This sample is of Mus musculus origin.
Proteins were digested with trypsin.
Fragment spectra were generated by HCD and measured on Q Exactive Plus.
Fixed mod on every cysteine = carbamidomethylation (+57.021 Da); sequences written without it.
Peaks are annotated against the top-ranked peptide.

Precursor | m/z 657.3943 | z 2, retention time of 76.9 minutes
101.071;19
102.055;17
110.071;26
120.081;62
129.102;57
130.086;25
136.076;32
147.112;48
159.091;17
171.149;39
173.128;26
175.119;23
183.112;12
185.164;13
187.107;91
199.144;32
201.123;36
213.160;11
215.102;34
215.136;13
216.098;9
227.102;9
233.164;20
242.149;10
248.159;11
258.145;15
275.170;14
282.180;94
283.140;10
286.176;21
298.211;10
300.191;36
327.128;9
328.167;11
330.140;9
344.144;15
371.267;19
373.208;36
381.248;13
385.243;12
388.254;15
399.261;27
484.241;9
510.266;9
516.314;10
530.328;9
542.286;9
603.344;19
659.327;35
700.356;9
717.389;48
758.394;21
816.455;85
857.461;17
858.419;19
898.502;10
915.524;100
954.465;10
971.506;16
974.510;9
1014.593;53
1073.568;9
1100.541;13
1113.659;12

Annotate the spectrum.
915.524,y8
282.180,b3-H2O
187.107,int(SV)
816.455,y7
129.102,y1-H2O
1014.593,y9
147.112,y1
717.389,y6
171.149,int(VV-CO)
300.191,b3
201.123,b2
199.144,int(VV)
399.261,b4
173.128,a2
130.086,y1-NH3
286.176,int(SVV)
101.071,Q immonium
371.267,a4
603.344,y5
388.254,y3
258.145,y2-NH3
275.170,y2
381.248,b4-H2O
183.112,b2-H2O
1113.659,y10
385.243,int(SVVV)
516.314,y4
242.149,int(QL)
298.211,int(VVV)
898.502,y8-NH3
216.098,int(SQ)
330.140,int(NSQ)
700.356,y6-NH3

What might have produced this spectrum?
  LSVVVVNSQLQK (confidence 0.99)

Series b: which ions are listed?
b2, b3 and b4.